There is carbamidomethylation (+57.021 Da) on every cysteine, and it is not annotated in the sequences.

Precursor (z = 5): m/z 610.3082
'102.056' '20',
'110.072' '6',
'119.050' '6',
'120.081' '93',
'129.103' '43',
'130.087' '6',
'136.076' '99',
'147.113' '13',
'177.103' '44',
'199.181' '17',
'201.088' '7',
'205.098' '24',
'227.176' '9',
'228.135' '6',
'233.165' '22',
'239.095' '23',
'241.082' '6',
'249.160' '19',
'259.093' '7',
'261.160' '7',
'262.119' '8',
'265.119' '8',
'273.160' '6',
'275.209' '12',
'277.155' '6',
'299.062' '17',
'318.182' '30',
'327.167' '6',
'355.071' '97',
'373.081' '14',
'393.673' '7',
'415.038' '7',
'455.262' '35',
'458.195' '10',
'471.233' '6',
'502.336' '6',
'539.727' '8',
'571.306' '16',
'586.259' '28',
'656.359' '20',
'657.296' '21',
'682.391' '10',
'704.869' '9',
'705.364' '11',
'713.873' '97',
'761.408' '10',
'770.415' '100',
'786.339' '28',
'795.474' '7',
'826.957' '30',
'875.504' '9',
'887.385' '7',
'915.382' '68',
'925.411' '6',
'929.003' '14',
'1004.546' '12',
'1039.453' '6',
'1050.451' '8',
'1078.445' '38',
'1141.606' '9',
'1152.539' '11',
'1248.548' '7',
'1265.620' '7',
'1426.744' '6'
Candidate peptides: {"GRQEDAEEYLGFILN(+0.98)GLHEEMLNLKK": 0.99}
PTMs: deamidation on N15 | Precursor mass error: -0.8 ppm | Protein's organism: Homo sapiens | Measured neutral mass: 3046.505 Da
Peak annotations:
ion	m/z
imm. E	102.056
imm. H	110.072
imm. F	120.081
y1-18	129.103
y1-17	130.087
imm. Y	136.076
y1	147.113
int GF-28	177.103
int IL-28	199.181
int AE	201.088
int GF	205.098
int IL	227.176
int LN	228.135
int FI-28	233.165
int EE-18	241.082
int YL-28	249.160
int EE	259.093
int FI	261.160
y2	275.209
int YL	277.155
int LGF	318.182
b7(2+)	393.673
b8(2+)	458.195
b4	471.233
y4	502.336
b9(2+)	539.727
y9(2+)	571.306
b5	586.259
y11(2+)	656.359
b6	657.296
y12-18(2+)	704.869
y12-17(2+)	705.364
y12(2+)	713.873
y13-18(2+)	761.408
y13(2+)	770.415
b7	786.339
y14(2+)	826.957
y7	875.504
a8	887.385
b8	915.382
y16(2+)	929.003
y8	1004.546
a9	1050.451
b9	1078.445
y9	1141.606
b11	1248.548
y12	1426.744

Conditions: Sample from Homo sapiens. Experimental condition: material: bladder tissue; method: LC-MS/MS, Q Exactive HF. For digestion, trypsin was used. Frag. method: HCD.